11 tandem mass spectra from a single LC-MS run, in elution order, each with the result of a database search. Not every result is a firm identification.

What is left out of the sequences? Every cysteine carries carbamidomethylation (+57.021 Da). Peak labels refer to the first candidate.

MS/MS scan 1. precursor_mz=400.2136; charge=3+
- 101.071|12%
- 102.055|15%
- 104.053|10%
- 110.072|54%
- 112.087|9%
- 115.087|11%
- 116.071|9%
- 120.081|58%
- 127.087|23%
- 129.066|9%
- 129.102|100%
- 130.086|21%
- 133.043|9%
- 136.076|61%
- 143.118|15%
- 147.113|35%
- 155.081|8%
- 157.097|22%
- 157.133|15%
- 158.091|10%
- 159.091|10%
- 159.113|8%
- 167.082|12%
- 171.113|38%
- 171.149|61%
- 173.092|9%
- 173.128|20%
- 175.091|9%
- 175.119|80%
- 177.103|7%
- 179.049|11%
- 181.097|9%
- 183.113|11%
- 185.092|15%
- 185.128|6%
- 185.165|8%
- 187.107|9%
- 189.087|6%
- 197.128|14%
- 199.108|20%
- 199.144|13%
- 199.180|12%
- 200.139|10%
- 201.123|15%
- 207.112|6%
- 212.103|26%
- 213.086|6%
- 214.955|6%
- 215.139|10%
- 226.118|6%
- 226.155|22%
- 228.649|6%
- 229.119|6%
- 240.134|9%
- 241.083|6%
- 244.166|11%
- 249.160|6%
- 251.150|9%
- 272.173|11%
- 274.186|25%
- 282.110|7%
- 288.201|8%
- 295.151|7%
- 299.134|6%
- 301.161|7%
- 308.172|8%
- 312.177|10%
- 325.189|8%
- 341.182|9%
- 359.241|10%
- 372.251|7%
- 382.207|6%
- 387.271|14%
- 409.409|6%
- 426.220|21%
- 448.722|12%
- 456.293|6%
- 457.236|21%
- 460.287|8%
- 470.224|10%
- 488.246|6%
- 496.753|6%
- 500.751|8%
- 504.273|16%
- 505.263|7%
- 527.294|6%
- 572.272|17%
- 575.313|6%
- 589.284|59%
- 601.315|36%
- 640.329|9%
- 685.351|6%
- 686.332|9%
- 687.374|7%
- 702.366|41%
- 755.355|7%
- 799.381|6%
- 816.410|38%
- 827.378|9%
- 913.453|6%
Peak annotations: 110.072 imm(H) | 112.087 imm(R-NH3) | 136.076 imm(Y) | 158.091 y1-NH3 | 171.149 a2 | 175.119 y1 | 199.144 b2 | 299.134 internal SPN | 312.177 y2 | 325.189 internal PNI | 426.220 y3 | 448.722 y7-NH3²⁺ | 457.236 y7²⁺ | 488.246 internal PNIY | 500.751 y8²⁺ | 589.284 y4 | 702.366 y5 | 799.381 y6-NH3 | 816.410 y6 | 913.453 y7
Plausible peptides: {"VVSPNIYNHR": "99%"}

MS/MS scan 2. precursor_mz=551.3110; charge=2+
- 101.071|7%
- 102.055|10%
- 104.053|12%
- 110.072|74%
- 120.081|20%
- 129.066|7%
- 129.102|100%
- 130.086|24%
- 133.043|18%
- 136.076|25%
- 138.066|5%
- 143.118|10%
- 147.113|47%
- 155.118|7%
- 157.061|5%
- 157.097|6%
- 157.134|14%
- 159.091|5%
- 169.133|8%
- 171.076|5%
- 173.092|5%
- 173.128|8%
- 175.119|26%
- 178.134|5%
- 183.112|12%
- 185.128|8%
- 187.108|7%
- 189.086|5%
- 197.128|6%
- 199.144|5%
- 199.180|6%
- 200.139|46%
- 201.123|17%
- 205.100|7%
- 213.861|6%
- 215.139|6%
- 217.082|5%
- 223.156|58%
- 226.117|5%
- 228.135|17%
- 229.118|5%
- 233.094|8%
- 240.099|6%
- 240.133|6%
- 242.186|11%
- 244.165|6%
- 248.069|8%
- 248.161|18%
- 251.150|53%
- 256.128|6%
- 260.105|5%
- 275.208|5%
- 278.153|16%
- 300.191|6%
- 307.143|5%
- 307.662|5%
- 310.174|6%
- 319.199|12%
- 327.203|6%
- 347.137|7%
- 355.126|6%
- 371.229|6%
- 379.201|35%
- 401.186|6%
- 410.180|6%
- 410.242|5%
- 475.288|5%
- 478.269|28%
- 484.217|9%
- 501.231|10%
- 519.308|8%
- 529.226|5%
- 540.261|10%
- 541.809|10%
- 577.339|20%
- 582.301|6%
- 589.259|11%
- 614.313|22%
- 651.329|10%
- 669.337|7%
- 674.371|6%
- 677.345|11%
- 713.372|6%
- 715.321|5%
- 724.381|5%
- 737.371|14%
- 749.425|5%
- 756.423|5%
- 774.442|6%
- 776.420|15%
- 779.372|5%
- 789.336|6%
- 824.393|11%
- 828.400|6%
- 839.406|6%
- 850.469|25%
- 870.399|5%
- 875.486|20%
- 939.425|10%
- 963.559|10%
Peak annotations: 104.053 imm(M) | 110.072 imm(H) | 129.102 y1-H2O | 130.086 y1-NH3 | 147.113 y1 | 223.156 a2 | 248.161 y2 | 251.150 b2 | 300.191 internal VSL | 319.199 y3 | 371.229 internal VSLA | 519.308 y5 | 541.809 p-H2O²⁺ | 582.301 b5 | 651.329 b6-H2O | 669.337 b6 | 749.425 y7 | 850.469 y8 | 963.559 y9
Plausible peptides: {"HLTMVSLATK via the M+1 peak": "99%"}

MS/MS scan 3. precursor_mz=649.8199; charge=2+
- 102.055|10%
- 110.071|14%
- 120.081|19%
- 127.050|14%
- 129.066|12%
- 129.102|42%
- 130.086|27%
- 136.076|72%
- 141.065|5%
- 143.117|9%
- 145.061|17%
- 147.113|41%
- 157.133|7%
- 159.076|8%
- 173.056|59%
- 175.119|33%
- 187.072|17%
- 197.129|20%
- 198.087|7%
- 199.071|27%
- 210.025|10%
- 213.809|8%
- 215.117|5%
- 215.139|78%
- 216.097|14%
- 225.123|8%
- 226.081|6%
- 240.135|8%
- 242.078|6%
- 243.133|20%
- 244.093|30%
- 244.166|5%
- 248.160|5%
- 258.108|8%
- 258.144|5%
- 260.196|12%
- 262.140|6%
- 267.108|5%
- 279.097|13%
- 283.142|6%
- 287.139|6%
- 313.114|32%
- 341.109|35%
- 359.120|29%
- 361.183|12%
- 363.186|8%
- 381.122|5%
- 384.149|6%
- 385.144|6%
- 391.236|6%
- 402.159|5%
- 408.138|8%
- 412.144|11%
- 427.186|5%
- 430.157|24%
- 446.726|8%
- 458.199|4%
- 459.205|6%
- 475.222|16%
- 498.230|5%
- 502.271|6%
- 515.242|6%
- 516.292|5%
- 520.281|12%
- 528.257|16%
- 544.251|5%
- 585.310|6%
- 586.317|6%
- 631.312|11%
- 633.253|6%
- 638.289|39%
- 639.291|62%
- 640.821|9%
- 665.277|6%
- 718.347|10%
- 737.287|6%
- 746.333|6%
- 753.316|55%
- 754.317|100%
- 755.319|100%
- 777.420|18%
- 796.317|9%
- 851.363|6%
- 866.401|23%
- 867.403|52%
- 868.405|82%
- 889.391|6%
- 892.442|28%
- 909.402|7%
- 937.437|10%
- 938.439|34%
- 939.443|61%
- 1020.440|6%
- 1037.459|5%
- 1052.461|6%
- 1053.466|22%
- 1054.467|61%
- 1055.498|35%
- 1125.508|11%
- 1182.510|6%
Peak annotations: 102.055 a1 | 129.102 y1-H2O | 130.086 y1-NH3 | 136.076 imm(Y) | 147.113 y1 | 215.139 a2 | 225.123 b2-H2O | 243.133 b2 | 260.196 y2 | 391.236 y3 | 408.138 internal YDE | 446.726 y7²⁺ | 502.271 y4-H2O | 520.281 y4 | 528.257 y8²⁺ | 777.420 y6 | 889.391 b7-H2O | 892.442 y7 | 1020.440 b8-H2O | 1055.498 y8
Plausible peptides: {"ELYDEKEMLK via the M+1 peak": "99%"}

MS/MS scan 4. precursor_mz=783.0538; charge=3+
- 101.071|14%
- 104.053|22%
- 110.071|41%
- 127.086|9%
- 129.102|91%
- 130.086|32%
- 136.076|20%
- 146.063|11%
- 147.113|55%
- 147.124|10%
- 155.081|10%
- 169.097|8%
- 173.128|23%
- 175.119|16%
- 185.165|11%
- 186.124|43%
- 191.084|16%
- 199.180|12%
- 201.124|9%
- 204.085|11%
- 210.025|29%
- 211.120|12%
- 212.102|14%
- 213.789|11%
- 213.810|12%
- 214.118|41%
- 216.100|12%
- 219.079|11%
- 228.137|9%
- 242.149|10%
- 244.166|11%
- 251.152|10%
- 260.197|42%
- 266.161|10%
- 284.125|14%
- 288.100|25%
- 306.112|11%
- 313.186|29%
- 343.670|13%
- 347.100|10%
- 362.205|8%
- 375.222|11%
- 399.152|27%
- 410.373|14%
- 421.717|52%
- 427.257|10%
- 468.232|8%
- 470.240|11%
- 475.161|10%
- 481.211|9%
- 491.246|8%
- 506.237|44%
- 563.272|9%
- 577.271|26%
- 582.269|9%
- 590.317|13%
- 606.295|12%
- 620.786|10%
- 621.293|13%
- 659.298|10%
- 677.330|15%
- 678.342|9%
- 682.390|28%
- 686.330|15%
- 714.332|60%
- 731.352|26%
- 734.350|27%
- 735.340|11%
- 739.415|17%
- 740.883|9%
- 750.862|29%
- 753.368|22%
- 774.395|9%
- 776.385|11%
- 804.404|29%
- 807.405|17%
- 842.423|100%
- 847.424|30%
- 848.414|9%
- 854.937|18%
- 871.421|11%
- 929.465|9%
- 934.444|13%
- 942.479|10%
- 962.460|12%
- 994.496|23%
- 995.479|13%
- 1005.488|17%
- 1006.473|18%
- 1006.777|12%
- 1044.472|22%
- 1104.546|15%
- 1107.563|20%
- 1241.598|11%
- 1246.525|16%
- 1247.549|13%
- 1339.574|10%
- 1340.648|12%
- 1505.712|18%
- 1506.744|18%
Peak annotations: 101.071 imm(Q) | 110.071 imm(H) | 129.102 y1-H2O | 130.086 y1-NH3 | 136.076 imm(Y) | 147.113 y1 | 211.120 b2-NH3 | 260.197 y2 | 284.125 internal PGE | 347.100 internal CAD | 375.222 y3 | 399.152 internal PGED | 421.717 b7²⁺ | 470.240 b8²⁺ | 475.161 internal QCAD | 506.237 b4 | 563.272 b10²⁺ | 577.271 b5 | 606.295 y5 | 620.786 b11²⁺ | 621.293 b11²⁺ isotope | 659.298 internal PGEDLF | 677.330 b12²⁺ | 686.330 a6 | 714.332 b6 | 734.350 y6 | 750.862 b13²⁺ | 753.368 y13²⁺ | 807.405 b14²⁺ | 842.423 b7 | 847.424 y7 | 871.421 b15²⁺ | 994.496 y8 | 1044.472 b18²⁺ | 1505.712 y13
Plausible peptides: {"ARYDAHKPGEDLFLQCADIK": "75%"}

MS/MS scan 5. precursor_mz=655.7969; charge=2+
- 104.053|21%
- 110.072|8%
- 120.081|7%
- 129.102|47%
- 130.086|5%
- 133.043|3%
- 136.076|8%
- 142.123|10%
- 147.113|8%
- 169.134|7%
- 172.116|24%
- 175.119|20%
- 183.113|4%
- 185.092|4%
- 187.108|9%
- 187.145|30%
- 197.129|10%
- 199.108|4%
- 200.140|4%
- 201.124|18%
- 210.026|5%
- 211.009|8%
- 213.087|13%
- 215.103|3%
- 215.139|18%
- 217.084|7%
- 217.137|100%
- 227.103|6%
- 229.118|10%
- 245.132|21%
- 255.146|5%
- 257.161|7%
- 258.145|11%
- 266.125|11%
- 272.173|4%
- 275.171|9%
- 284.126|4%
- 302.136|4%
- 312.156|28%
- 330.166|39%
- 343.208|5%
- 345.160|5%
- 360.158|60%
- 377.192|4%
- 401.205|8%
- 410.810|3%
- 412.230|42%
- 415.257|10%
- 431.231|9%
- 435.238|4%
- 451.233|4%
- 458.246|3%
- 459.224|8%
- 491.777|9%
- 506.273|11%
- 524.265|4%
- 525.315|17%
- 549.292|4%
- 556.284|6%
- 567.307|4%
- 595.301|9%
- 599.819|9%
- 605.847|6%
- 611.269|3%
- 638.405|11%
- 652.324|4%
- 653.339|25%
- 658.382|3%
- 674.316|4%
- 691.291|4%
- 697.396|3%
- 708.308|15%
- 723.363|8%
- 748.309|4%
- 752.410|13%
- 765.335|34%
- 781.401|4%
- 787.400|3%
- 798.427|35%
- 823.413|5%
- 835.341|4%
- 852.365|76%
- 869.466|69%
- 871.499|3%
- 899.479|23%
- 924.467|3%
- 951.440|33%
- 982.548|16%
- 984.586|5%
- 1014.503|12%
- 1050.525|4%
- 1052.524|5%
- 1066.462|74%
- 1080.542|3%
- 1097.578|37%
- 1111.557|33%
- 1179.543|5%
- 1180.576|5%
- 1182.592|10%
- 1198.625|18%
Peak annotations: 104.053 imm(M) | 129.102 y1-H2O | 130.086 y1-NH3 | 147.113 y1 | 217.137 a2 | 245.132 b2 | 257.161 y2-H2O | 258.145 y2-NH3 | 275.171 y2 | 360.158 b3 | 431.231 a4 | 459.224 b4 | 835.341 y7-NH3 | 852.365 y7 | 951.440 y8 | 1066.462 y9 | 1179.543 y10
Plausible peptides: {"MLDVM[Oxidation]DVN[Deamidated]TQK": "80%"}

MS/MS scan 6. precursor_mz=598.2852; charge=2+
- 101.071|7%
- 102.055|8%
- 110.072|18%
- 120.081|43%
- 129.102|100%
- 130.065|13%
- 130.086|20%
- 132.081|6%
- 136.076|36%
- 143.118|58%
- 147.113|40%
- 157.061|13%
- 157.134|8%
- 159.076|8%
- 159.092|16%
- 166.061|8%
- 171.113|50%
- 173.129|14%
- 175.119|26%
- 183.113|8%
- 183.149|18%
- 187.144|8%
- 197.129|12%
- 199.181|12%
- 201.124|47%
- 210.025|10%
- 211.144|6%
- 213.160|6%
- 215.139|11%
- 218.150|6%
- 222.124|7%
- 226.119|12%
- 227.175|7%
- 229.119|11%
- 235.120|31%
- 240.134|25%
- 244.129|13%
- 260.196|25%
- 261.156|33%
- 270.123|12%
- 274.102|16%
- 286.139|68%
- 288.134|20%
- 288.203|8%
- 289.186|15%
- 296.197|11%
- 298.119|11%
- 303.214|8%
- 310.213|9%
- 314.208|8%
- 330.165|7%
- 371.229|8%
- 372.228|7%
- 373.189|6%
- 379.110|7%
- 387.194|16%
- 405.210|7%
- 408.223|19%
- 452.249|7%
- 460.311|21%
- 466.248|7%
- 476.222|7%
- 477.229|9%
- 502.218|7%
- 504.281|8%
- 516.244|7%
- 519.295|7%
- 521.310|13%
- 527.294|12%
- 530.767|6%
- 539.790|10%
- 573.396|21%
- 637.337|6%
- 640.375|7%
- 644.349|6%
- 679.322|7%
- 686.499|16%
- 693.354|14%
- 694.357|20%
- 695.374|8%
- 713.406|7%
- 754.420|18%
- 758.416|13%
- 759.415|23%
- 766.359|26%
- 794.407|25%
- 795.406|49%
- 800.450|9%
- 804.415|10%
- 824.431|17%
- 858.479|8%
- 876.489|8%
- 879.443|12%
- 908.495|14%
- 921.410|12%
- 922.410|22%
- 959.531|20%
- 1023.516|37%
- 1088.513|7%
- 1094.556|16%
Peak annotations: 102.055 a1 | 129.102 y1-H2O | 130.086 y1-NH3 | 147.113 y1 | 159.092 imm(W) | 201.124 y2-NH3 | 218.150 y2 | 288.134 a2 | 289.186 y3 | 298.119 b2-H2O | 371.229 y4-NH3 | 516.244 b4 | 519.295 y5 | 679.322 y6 | 766.359 y7 | 879.443 y8
Plausible peptides: {"EWLSCMVAAK via the M+1 peak": "99%"}

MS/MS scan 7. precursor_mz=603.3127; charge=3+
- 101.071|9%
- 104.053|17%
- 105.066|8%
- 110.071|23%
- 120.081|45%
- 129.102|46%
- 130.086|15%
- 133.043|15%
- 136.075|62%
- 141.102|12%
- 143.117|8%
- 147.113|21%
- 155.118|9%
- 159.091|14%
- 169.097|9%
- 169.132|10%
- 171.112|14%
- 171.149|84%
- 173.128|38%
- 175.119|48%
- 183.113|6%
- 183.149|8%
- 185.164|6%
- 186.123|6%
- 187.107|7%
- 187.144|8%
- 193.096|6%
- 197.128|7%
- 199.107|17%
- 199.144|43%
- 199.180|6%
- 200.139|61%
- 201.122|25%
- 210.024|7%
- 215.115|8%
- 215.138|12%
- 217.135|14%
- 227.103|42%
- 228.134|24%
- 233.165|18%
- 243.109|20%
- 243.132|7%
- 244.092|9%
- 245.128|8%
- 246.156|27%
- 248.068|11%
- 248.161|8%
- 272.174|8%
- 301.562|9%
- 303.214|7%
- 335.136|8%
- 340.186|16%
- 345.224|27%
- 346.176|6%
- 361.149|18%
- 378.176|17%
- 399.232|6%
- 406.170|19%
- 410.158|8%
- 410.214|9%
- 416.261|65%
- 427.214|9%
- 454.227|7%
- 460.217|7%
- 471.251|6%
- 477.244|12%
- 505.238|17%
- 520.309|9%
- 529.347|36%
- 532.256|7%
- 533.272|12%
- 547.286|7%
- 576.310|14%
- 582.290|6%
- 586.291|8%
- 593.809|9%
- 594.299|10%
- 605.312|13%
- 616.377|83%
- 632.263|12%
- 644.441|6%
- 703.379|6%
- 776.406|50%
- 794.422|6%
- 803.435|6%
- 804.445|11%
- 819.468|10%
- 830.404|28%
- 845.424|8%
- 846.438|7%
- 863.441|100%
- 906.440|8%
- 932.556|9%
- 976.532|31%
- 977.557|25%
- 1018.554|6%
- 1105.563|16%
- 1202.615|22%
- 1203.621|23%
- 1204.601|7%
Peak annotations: 133.043 imm(C(cam)) | 136.075 imm(Y) | 141.102 internal AP-CO | 143.117 internal AV-CO | 169.097 internal AP | 171.112 internal AV | 171.149 a2 | 173.128 internal IS-CO | 175.119 y1 | 183.113 internal IS-H2O | 199.107 internal PE-CO | 199.144 b2 | 201.122 internal IS | 215.138 internal EI-CO | 227.103 internal PE | 243.109 internal GGGA | 243.132 internal EI | 246.156 y2 | 248.068 internal SC | 335.136 internal YGGG | 340.186 internal PEI | 345.224 y3 | 399.232 y4-NH3 | 416.261 y4 | 529.347 y5 | 533.272 b6 | 616.377 y6 | 776.406 y7 | 830.404 b9 | 845.424 y8-H2O | 863.441 y8 | 976.532 y9 | 1105.563 y10 | 1202.615 y11 | 1203.621 y11 isotope
Plausible peptides: {"VVYGGGAPEISCSLAVAR via the M+2 peak": "99%"}

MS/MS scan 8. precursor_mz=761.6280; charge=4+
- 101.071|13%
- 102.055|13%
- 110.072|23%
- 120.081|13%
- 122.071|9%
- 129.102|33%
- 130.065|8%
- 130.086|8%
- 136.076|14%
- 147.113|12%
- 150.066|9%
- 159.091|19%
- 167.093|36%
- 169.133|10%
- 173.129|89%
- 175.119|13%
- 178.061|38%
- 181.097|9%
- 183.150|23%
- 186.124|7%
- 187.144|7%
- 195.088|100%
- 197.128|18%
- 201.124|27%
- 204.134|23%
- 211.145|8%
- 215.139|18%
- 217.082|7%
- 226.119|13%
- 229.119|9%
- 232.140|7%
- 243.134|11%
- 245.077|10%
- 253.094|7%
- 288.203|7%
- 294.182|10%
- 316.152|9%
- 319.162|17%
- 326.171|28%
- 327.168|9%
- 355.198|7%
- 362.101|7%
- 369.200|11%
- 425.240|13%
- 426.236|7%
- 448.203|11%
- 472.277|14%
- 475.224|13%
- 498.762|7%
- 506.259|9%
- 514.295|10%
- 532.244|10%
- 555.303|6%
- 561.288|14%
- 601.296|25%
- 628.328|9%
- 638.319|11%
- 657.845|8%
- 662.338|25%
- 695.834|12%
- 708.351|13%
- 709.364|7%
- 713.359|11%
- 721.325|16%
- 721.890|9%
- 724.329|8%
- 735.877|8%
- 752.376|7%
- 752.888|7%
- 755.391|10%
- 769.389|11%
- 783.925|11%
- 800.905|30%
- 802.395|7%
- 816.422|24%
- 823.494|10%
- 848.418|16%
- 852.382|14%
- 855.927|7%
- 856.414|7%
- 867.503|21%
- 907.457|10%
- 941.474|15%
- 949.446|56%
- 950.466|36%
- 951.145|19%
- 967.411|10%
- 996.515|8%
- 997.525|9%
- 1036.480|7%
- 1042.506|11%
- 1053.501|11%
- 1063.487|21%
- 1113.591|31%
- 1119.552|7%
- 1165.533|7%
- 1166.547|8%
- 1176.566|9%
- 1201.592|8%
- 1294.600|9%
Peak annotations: nothing assigned
Plausible peptides: unknown

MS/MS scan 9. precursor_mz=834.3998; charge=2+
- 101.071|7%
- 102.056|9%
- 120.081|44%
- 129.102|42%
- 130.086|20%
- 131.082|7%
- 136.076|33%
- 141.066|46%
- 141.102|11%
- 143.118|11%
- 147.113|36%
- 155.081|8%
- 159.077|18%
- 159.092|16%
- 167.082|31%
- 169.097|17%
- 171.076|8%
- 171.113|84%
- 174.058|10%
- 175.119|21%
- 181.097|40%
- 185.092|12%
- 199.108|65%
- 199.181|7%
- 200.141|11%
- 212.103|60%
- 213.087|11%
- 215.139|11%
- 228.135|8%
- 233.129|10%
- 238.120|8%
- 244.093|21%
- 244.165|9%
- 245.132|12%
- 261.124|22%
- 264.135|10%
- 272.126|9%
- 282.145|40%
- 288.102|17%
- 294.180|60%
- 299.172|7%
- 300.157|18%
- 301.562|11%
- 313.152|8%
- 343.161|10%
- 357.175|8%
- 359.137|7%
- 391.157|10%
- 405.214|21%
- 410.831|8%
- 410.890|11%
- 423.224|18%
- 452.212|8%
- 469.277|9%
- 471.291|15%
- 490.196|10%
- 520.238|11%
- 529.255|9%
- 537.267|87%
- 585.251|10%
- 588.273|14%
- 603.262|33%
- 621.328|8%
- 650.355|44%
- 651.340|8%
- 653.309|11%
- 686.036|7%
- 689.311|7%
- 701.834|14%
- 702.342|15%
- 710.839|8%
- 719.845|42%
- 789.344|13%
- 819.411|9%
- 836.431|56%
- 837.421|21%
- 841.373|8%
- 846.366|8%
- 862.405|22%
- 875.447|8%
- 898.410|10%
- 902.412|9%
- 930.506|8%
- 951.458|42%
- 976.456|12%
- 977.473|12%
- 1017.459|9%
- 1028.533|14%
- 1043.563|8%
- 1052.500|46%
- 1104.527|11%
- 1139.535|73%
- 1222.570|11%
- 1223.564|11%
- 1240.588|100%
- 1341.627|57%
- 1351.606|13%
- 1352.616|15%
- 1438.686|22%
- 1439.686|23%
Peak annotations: 102.056 imm(E) | 120.081 imm(F) | 129.102 y1-H2O | 130.086 y1-NH3 | 131.082 a2 | 141.066 b2-H2O | 147.113 y1 | 159.077 b2 | 159.092 imm(W) | 212.103 b3-H2O | 294.180 y2 | 357.175 internal INE | 405.214 y3-H2O | 423.224 y3 | 490.196 internal STDW | 520.238 y4-NH3 | 537.267 y4 | 650.355 y5 | 819.411 y6-NH3 | 836.431 y6 | 951.458 y7 | 1052.500 y8 | 1139.535 y9
Plausible peptides: {"GTAPNSSTDWINEFK via the M+1 peak": "85%"}

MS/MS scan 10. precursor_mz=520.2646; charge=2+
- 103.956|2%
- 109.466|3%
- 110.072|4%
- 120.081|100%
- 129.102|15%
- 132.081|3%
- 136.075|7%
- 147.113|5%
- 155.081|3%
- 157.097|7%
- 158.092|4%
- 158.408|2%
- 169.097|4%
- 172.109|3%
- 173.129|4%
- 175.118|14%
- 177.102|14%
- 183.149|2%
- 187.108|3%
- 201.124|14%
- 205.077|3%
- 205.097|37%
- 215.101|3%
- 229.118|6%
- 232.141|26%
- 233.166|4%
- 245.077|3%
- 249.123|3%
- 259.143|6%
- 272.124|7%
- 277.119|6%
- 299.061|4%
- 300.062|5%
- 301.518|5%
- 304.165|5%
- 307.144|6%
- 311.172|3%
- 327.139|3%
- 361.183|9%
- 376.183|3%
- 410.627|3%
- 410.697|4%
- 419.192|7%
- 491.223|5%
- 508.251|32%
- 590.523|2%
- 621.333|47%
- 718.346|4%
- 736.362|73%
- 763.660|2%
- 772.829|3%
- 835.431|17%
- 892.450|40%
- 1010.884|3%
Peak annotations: nothing assigned
Plausible peptides: not identified

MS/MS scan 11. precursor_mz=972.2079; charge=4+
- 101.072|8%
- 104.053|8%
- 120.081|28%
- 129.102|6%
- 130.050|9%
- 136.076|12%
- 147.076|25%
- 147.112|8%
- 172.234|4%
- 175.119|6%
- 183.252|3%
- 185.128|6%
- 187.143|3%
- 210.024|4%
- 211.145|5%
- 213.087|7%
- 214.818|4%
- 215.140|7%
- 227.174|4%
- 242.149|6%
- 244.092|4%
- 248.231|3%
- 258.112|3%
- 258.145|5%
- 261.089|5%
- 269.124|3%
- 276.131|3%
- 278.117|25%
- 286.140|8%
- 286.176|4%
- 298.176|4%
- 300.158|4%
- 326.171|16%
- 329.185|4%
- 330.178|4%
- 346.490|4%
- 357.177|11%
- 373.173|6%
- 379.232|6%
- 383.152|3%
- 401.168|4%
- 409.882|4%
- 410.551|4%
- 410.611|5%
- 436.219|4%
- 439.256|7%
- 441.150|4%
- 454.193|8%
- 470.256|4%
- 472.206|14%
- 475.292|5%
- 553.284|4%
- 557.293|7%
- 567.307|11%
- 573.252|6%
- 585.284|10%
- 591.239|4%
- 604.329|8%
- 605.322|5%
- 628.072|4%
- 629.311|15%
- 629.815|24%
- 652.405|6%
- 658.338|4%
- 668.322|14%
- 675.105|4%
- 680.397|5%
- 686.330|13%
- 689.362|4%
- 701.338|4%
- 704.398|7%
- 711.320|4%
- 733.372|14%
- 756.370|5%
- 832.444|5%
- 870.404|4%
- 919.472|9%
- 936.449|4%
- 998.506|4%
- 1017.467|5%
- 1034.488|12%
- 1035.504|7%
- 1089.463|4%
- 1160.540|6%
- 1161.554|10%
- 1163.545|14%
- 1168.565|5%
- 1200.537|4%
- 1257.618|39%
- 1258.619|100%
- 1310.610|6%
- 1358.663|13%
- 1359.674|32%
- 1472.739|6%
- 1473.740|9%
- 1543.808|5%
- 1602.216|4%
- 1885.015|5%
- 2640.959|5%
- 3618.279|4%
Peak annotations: nothing assigned
Plausible peptides: unassigned

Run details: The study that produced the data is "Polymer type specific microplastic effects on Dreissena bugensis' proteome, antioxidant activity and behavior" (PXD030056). The sample comes from Dreissena rostriformis bugensis. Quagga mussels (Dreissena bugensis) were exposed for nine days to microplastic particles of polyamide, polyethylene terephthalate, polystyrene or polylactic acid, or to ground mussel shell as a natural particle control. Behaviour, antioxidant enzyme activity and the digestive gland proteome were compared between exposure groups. Sample details: material: digestive gland. Digestion of the proteins employed trypsin. Recorded on Q Exactive HF-X.